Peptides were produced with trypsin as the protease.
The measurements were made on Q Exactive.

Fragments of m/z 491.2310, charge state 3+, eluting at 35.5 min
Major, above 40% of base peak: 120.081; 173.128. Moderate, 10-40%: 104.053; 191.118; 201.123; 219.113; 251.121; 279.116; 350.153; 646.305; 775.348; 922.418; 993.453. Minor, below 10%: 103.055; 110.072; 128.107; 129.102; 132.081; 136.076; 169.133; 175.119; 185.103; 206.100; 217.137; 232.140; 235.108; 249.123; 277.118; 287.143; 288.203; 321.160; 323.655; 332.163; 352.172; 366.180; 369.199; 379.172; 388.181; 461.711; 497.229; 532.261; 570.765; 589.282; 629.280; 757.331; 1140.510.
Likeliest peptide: SLMFAFEGGYHGR, 99%
Molecular formula: C67H94N18O18S
Matched intensity: 93%
Backbone bonds with an ion: 11 of 12
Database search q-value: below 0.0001
Order not fixed by the main ion series: S1-L2
Annotated peaks:
y1	175.119
y2	232.140
y3	369.199
y3++	185.103
y4	532.261
y5	589.282
y6	646.305
y6++	323.655
y7	775.348
y7++	388.181
y8	922.418
y8++	461.711
y9	993.453
y9++	497.229
y10++	570.765
b2	201.123
b3	332.163
y3-NH3	352.172
y6-NH3	629.280
y7-H2O	757.331
y7-H2O++	379.172
a2	173.128
internal FA-CO	191.118
internal FA	219.113
internal FE-CO	249.123
internal MF-CO	251.121
internal FE	277.118
internal MF	279.116
internal MFA	350.153
internal FAF	366.180
Imm-M	104.053
Imm-H	110.072
Imm-F	120.081
Imm-Y	136.076